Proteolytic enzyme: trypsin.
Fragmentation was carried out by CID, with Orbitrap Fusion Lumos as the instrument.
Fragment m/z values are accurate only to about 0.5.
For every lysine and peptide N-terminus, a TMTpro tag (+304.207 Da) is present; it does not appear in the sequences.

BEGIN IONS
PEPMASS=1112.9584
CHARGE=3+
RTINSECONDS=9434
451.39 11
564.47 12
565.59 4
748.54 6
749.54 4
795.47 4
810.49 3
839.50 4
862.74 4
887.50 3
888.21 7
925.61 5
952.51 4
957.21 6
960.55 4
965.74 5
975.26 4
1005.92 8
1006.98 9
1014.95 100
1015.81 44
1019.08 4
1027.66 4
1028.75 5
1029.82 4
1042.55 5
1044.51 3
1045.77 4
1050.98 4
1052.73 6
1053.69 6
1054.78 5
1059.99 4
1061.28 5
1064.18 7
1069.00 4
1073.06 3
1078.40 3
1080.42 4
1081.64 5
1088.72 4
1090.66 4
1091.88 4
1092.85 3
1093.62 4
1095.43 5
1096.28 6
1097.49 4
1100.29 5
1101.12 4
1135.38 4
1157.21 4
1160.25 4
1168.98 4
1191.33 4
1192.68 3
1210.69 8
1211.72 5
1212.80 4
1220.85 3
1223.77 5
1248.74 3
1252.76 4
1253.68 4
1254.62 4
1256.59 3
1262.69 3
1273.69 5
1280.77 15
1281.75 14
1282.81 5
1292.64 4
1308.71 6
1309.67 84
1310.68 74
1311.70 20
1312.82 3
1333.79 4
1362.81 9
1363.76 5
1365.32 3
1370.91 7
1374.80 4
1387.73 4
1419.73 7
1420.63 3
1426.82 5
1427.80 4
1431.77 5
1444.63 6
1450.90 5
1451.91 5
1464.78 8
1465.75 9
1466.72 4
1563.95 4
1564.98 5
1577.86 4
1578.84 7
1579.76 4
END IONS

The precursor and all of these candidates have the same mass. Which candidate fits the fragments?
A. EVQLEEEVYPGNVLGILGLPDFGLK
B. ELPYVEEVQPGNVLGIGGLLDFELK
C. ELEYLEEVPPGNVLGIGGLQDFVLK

C
Totals of matched b and y ions: 8 for A, 7 for B and 19 for C.

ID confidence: almost certain
Annotation: y17(2+) at 1014.95; b8 at 1309.67; b8 13C at 1310.68; y9 at 1280.77; y9 13C at 1281.75; y2 at 564.47; y1 at 451.39; b7 at 1210.69; y18(2+) at 1064.18; y6 at 1053.69; y6 13C at 1054.78; b7 13C at 1211.72; y11 13C at 1451.91; y8 at 1223.77; y11 at 1450.90; b6 at 1081.64; y5 at 925.61; b4 at 839.50; b5 at 952.51; y12 at 1563.95; y2 13C at 565.59; b7-H2O at 1192.68